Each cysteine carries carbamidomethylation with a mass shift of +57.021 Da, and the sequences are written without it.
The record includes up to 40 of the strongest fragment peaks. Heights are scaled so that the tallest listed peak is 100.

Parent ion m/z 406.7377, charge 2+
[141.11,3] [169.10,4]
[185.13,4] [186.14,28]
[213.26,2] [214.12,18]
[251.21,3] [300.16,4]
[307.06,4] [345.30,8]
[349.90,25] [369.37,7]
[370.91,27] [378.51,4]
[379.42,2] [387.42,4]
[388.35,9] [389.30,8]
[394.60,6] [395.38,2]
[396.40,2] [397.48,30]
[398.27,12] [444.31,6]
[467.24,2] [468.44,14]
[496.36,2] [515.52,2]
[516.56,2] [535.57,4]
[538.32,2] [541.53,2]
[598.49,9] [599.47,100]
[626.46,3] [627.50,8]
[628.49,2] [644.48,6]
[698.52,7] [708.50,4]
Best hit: NVMVALR[+10.0083] (99%)
Chemical formula: C28[13C]6H63N7[15N]4O9S; Mass error: -0.6 ppm; Matched intensity: 55%; Protein: Formate--tetrahydrofolate ligase (fhs, A6QHR5); Position in protein: 88-94; Observed mass: 811.461 Da; Order not fixed by the main ion series: A5-L6
Matched peaks:
[141.11,3](?) [169.10,4](?)
[185.13,4](y1) [186.14,28](a2)
[213.26,2](?) [214.12,18](b2)
[251.21,3](?) [300.16,4](?)
[307.06,4](?) [345.30,8](b3)
[349.90,25](y6^2+) [369.37,7](y3)
[370.91,27](?) [378.51,4](?)
[379.42,2](?) [387.42,4](?)
[388.35,9](?) [389.30,8](?)
[394.60,6](?) [395.38,2](?)
[396.40,2](?) [397.48,30](?)
[398.27,12](?) [444.31,6](b4)
[467.24,2](?) [468.44,14](y4)
[496.36,2](?) [515.52,2](?)
[516.56,2](?) [535.57,4](?)
[538.32,2](?) [541.53,2](?)
[598.49,9](?) [599.47,100](y5)
[626.46,3](?) [627.50,8](?)
[628.49,2](?) [644.48,6](?)
[698.52,7](y6) [708.50,4](?)

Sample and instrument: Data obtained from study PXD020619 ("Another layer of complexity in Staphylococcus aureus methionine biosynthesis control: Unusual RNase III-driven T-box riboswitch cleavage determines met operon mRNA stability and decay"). The material is from Staphylococcus aureus subsp. aureus str. Newman. The sample was digested using trypsin. The fragmentation method was CID. Fragment masses are of low resolution, good to about 0.5 m/z.